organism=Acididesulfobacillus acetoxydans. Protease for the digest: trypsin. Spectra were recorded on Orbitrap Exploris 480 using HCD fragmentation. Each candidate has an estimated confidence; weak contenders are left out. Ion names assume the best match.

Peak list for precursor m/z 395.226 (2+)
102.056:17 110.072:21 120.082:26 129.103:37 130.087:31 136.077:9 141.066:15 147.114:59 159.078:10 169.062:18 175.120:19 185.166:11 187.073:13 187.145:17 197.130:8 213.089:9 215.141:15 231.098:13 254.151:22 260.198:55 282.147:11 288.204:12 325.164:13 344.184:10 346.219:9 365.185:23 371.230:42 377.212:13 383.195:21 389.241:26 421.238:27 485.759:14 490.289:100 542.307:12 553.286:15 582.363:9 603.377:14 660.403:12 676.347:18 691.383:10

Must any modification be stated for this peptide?
The answer is no.

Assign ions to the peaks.
102.056 is a1, 129.103 is y1-H2O, 130.087 is y1-NH3, 147.114 is y1, 159.078 is a2, 169.062 is b2-H2O, 187.073 is b2, 187.145 is int. LT-CO, 197.130 is int. LT-H2O, 213.089 is int. TE-H2O, 215.141 is int. LT, 231.098 is int. TE, 260.198 is y2, 282.147 is b3-H2O, 344.184 is int. LTE, 371.230 is y3-H2O, 383.195 is b4-H2O, 389.241 is y3, 490.289 is y4, 603.377 is y5, 660.403 is y6

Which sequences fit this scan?
EGLTEIK, 0.99

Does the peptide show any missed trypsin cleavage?
No site was missed.

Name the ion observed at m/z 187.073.
The peak at m/z 187.073 comes from b2, that is, the first 2 residues (EG), charge 1+.

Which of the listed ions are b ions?
b2.